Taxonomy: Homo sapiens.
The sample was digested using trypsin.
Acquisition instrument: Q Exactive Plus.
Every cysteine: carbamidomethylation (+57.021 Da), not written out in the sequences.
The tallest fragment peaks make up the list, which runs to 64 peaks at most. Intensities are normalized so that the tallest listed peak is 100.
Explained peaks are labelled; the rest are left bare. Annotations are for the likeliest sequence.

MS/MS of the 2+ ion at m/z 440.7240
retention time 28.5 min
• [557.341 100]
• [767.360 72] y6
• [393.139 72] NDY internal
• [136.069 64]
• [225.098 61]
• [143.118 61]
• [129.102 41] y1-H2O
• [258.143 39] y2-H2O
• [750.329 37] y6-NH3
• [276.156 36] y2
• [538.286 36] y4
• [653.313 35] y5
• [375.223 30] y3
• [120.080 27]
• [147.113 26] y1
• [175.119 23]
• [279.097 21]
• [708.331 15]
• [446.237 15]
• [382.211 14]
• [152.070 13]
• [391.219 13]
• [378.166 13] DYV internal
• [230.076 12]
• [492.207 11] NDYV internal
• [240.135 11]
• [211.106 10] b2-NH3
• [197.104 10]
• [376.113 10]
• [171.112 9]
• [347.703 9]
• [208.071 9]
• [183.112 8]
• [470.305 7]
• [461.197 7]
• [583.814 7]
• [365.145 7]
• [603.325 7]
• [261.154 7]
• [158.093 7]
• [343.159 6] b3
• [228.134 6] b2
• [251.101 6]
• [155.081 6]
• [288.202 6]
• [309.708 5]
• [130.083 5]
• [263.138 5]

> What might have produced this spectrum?
INDYVEK
Conf.: confident, 99%